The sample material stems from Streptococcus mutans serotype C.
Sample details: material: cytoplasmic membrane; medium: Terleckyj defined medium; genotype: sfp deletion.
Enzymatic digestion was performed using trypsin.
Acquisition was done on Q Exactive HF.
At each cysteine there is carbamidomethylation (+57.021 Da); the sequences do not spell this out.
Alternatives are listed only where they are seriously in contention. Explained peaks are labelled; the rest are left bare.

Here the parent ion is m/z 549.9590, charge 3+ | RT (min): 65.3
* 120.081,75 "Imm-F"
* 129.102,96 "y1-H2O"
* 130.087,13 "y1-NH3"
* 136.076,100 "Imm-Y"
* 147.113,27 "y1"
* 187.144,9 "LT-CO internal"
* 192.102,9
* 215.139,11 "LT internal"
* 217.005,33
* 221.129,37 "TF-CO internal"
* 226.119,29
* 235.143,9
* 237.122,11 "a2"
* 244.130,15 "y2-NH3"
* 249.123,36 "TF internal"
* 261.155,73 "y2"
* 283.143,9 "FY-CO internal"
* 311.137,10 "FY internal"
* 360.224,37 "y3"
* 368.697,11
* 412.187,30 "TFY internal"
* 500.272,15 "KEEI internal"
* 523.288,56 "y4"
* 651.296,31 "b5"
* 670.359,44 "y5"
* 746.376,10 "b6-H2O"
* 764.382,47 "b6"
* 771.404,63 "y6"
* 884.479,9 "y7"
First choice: YTKEEILTFYVNK (prob. 0.99)
Molecular formula: C78H118N16O23; Calculated monoisotopic mass: 1646.8556 Da; Error: -0.2 ppm; Backbone bonds with an ion: 8 of 12; Order not fixed by the main ion series: Y1-E5